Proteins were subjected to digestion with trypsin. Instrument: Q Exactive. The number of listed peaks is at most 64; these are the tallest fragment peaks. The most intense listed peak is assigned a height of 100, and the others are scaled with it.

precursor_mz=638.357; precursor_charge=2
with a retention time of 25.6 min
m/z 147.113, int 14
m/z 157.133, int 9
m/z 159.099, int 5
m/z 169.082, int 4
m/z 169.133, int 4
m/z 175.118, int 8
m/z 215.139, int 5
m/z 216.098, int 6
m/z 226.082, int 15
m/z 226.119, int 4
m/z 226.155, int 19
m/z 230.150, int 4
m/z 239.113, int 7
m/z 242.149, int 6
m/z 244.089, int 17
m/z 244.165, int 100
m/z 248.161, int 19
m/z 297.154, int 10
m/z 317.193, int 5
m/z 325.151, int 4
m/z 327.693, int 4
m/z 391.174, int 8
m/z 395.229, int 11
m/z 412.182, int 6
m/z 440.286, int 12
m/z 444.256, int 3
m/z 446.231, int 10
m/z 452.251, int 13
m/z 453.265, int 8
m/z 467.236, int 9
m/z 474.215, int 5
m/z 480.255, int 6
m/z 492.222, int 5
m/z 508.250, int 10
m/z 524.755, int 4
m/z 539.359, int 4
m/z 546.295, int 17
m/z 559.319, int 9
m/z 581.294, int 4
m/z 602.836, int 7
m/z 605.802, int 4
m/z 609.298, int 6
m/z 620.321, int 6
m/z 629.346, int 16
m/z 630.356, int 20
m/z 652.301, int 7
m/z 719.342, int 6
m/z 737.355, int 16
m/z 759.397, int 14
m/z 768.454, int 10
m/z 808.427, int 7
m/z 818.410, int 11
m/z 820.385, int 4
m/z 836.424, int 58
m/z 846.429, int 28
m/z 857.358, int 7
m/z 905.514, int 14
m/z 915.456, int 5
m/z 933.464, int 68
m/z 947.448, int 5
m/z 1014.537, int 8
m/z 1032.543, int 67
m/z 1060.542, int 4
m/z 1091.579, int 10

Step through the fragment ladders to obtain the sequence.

Precursor (2+) at m/z 638.357: neutral mass 1274.699 Da.

Series: y; read from: C-terminus; start: water plus a proton (19.018):
y1 147.113: +128.095 = K
y2 244.165: +97.052 = P
y4 440.286: +196.121 = a gap that may be P + V (this step gives no order)
y5 539.359: +99.073 = V
y7 768.454: +229.095 = a gap that may be Q + T (this step gives no order)
y8 905.514: +137.060 = H
y? 1091.579: +186.065 = a gap that may be W, or A + D, or E + G (this step gives no order)
Gap between the last y ion and the whole peptide (MH+): 184.13 = a gap that may be A + L/I (this step gives no order)

For the b series, read from the N-terminus and start from a proton (1.007):
b? 242.149: +241.142 = a gap that may be L/I + Q (this step gives no order)
b? 508.250: +266.101 = a gap that may be E + H (this step gives no order)
b? 609.298: +101.048 = T
b? 737.355: +128.057 = Q
b? 836.424: +99.069 = V
b? 1032.543: +196.119 = a gap that may be P + V (this step gives no order)
Remainder from the last b ion to MH+ minus water: 225.15 = a gap that may be K + P (this step gives no order)

b 242.149 plus y 1091.579 differs from the neutral mass plus two protons by 57.01 = G
b 242.149 plus y 905.514 differs from the neutral mass plus two protons by 129.05 = E

Putting the steps together: [184.13]GEHTQV[196.119]PK. This is not a full sequence.

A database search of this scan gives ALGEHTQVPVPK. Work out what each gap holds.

184.13 = AL (calculated 184.121)
196.119 = PV (calculated 196.121)
Calculated mass 1274.698 Da; observed 1274.699 Da.

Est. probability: 99%
Annotated peaks: 244.165 is y2, 1032.543 is b10, 836.424 is b8, 226.155 is y2-H2O, 546.295 is y10++, 737.355 is b7, 629.346 is precursor-H2O++, 147.113 is y1, 905.514 is y8, 440.286 is y4, 818.410 is b8-H2O, 1091.579 is y10, 508.250 is b5, 768.454 is y7, 157.133 is a2, 467.236 is b9++, 453.265 is y8++, 1014.537 is b10-H2O, 808.427 is a8, 602.836 is y11++, 239.113 is internal HT, 609.298 is b6, 480.255 is a5, 242.149 is b3, 719.342 is b7-H2O, 915.456 is b9-H2O, 539.359 is y5, 444.256 is y8-H2O++
Apparently also in the isolation window: ENVSSEALEAAR, 2+, precursor 638.31. Ions: 175.118 is y1, 317.193 is y3, 446.231 is y4, 559.319 is y5, 630.356 is y6, 759.397 is y7, 846.429 is y8, 933.464 is y9